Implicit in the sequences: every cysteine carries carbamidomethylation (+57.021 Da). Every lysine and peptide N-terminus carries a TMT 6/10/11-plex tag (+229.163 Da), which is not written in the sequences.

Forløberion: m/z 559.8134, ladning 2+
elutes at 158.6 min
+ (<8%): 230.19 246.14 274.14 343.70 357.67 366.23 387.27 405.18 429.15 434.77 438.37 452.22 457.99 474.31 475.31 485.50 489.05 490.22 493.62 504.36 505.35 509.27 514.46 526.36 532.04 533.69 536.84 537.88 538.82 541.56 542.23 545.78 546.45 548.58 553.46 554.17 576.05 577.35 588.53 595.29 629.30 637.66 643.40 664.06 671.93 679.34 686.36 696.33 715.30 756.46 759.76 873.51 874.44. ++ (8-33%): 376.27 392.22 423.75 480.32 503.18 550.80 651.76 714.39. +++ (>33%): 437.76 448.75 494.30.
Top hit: FLSHCLL [very likely, 95%]
Modified residues: only the fixed ones | Elemental formula: C49[13C]4H84N11[15N]O12S | Monoisotopic mass: 1117.6157 Da | Precursor error: -3.1 ppm | Bond coverage: 5 of 6 | Cleavage: one end was not made by the enzyme | Order not shown by the fragments: F1-L2
Peak identities: y3-H2O at 387.27, y3 at 405.18, b5++ at 437.76, b2 at 490.22, b6++ at 494.30, y4 at 542.23, p-H2O++ at 550.80, b3 at 577.35, y5 at 629.30, a4 at 686.36, b4-H2O at 696.33, b4 at 714.39, b4 M+1 at 715.30, b5 at 874.44

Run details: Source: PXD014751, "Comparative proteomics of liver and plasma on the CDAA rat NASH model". In terms of species, the sample is from Rattus norvegicus. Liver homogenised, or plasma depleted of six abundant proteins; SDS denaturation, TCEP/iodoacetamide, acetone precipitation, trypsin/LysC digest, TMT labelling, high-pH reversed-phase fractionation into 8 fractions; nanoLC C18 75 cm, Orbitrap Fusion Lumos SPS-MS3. Experimental condition: strain: Han Wistar (RjHan:WI); time: 12 weeks on diet; diet: CDAA and CSAA animals mixed in one TMT plex. The sample was digested using trypsin. Instrument = Orbitrap Fusion Lumos; fragmentation = CID. MS2 resolution: low (0.5 m/z tolerance).